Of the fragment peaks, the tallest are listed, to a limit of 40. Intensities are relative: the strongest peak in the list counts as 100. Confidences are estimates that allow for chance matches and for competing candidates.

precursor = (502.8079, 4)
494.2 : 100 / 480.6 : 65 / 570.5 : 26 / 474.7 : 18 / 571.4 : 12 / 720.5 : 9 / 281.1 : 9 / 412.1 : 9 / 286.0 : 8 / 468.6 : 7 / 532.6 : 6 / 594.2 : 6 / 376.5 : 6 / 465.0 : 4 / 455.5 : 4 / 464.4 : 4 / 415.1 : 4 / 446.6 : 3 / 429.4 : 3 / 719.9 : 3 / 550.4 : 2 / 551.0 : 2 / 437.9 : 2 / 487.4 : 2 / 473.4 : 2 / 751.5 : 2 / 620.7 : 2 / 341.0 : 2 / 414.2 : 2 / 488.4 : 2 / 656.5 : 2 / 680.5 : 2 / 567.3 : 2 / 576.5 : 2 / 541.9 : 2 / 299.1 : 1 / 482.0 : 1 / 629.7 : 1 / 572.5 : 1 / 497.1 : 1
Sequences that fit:
1. [+229.1629]-SSYIAASTAK[+229.1629]PPK[+229.1629] - 0.99
Chemical formula: C83[13C]12H157N18[15N]3O25; Calculated monoisotopic mass: 2007.1973 Da; Precursor mass error: +2.6 ppm; Intensity explained: 19%; Bonds covered: 3 of 12; Organism: Homo sapiens; Observed mass: 2007.202 Da
Assignments:
* 286.0 = y3++
* 412.1 = b6++
* 464.4 = y4++
* 570.5 = y3+
* 571.4 = y3+ isotope
* 594.2 = y7++
* 719.9 = b10++

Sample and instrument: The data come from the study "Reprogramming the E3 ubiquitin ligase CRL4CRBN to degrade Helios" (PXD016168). Origin (species): Homo sapiens. Sample details: run type: fraction series; strain: Jurkat; material: cells; health: T-cell acute lymphoblastic leukemia cell line; time: 4 hours; tmt channels: vehicle (DMSO) x3, ALV1 1 µM, ALV2 1 µM; fraction: 19. The peptides come from proteins digested with trypsin. Fragmentation: CID; instrument: Orbitrap Fusion Lumos. Fragment masses are of low resolution, good to about 0.5 m/z.